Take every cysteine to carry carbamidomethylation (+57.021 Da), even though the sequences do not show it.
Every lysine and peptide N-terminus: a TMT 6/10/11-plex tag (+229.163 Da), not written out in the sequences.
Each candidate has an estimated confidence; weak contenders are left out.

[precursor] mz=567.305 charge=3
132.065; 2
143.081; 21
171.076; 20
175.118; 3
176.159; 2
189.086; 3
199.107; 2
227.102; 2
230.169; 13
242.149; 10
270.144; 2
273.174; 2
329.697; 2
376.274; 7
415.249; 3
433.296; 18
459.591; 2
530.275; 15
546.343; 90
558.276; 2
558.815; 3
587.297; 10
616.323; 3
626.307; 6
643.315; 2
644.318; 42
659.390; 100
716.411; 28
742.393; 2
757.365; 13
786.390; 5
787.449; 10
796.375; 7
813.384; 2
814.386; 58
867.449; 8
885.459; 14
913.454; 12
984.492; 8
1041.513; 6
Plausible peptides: {"GQDGGP(ox)GVAGP(ox)P(ox)GK": "90%"}
PTMs: oxidation on P6, oxidation on P11 and oxidation on P12
Calculated monoisotopic mass: 1698.8943 Da
Cleavages seen: 12 of 13
Precursor neutral mass: 1698.893 Da
Residues whose order the peaks leave open: G1-Q2
Fragment assignments:
* 143.081 = int GP(ox)-CO
* 171.076 = int GP(ox)
* 199.107 = int P(ox)P(ox)-CO
* 227.102 = int P(ox)P(ox)
* 230.169 = tag ion
* 270.144 = int P(ox)GV
* 376.274 = y1
* 415.249 = b2
* 433.296 = y2
* 530.275 = b3
* 546.343 = y3
* 587.297 = b4
* 616.323 = a5
* 626.307 = b5-H2O
* 644.318 = b5
* 659.390 = y4
* 716.411 = y5
* 757.365 = b6
* 786.390 = a7
* 787.449 = y6
* 796.375 = b7-H2O
* 814.386 = b7
* 885.459 = a8
* 913.454 = b8
* 984.492 = b9
* 1041.513 = b10

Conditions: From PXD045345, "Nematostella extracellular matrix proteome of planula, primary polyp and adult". Material from Nematostella vectensis was analysed. Conditions of this sample: material: decellularized mesoglea (extracellular matrix). Cleaved with trypsin. Measured on Q Exactive.